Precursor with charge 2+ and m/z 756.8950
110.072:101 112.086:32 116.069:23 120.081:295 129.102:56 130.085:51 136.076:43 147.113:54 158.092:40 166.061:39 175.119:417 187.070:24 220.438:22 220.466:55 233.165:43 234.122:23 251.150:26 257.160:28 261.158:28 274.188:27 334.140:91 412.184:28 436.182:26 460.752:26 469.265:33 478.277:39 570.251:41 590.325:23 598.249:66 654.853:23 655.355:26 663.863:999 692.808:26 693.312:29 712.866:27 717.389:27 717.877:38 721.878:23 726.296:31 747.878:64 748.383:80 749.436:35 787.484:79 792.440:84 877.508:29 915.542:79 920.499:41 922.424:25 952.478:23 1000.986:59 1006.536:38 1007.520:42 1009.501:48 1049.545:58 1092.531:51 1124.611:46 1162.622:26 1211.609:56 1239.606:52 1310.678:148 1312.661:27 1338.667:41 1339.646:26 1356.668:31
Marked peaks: 175.119 = y1 +R; 274.188 = y2 +V; 478.277 = y4 +GF; 787.484 = y7 +PVL; 915.542 = y8 +Q; 590.325 = y10^2 +LE(na); 663.863 = y11^2 +F; 187.070 = b2 +AD; 334.140 = b3 +F; 598.249 = b5 +LE(na); 922.424 = b8 +QPV; 1092.531 = b10 +LG; 1239.606 = b11 +F; 1338.667 = b12 +V; 158.092 = y1-NH3; 257.160 = y2-NH3; 1049.545 = y9-NH3; 1162.622 = y10-NH3; 654.853 = y11-H2O^2; 655.355 = y11-NH3^2; 712.866 = y12-NH3^2; 570.251 = a5; 1211.609 = a11; 1310.678 = a12; 748.383 = precursor-NH3^2; 233.165 = int. FL-CO; 261.158 = int. FL; 412.184 = int. FLE(na); 112.086 = imm R-NH3; 120.081 = imm F
Top candidate: ADFLEQPVLGFVR, carrying a sodium ion in place of a proton (+21.982 Da) at an undetermined site - 0.90
Neutral mass: 1511.775 Da

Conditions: The proteins had been digested by trypsin. MS/MS on Q Exactive HF, fragmentation by HCD.